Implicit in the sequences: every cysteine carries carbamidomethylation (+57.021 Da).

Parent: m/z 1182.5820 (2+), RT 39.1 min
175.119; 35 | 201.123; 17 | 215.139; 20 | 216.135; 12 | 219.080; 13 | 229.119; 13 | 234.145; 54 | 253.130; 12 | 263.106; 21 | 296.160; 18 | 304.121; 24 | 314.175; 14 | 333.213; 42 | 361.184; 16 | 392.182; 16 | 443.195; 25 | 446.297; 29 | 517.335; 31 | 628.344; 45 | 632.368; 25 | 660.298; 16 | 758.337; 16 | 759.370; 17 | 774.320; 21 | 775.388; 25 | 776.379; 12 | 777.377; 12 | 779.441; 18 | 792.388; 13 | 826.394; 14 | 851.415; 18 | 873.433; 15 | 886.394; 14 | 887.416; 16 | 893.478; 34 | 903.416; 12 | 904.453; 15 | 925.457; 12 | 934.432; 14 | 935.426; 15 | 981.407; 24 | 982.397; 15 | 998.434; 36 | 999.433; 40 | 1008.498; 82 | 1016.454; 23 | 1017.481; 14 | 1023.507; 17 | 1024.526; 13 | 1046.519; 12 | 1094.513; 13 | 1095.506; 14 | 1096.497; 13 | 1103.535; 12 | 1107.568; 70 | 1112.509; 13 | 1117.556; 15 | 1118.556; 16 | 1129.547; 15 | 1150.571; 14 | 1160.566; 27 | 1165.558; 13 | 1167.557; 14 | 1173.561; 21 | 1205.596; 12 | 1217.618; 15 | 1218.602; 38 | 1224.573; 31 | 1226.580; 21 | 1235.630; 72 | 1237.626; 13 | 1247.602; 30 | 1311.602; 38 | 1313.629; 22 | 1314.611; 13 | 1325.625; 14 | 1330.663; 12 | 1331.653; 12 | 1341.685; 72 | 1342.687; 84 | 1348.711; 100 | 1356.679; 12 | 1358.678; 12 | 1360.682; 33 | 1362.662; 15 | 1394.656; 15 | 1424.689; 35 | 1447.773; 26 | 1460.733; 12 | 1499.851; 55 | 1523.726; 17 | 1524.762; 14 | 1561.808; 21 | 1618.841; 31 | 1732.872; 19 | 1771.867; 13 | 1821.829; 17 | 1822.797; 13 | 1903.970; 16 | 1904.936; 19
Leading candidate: EIAM(ox)GNNGNVLQVDNFDALVSK [99%]
Modified residues: oxidation on M4
Elemental formula: C100H162N28O36S
Calculated mass: 2363.1427 Da
Precursor mass error: +2.8 ppm
Source protein: VWFA domain-containing protein (pdam_00008052, A0A3M6TE67)
Position in protein: 363-384
Peaks accounted for: a2 at 215.139, y2-H2O at 216.135, int AM(ox) at 219.080, y2 at 234.145, int FD at 263.106, b3-H2O at 296.160, b3 at 314.175, y3 at 333.213, b4-H2O at 443.195, y4 at 446.297, y5 at 517.335, y6 at 632.368, y7 at 779.441, y8 at 893.478, b10-H2O at 998.434, b10-NH3 at 999.433, y9 at 1008.498, b10 at 1016.454, y19-NH3(2+) at 1017.481, y10 at 1107.568, b11-NH3 at 1112.509, b11 at 1129.547, p-H2O(2+) at 1173.561, y11-H2O at 1217.618, y11-NH3 at 1218.602, y11 at 1235.630, y12 at 1348.711, b13 at 1356.679, y13 at 1447.773, y14 at 1561.808, y15 at 1618.841, y16 at 1732.872, y18 at 1903.970

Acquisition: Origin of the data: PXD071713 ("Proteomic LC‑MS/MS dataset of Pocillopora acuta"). The sample was taken from Pocillopora acuta. Conditions of this sample: material: whole larvae (pool of 10); time: planula larva. Protease: trypsin. The instrument was Q Exactive HF, and the fragmentation method was HCD.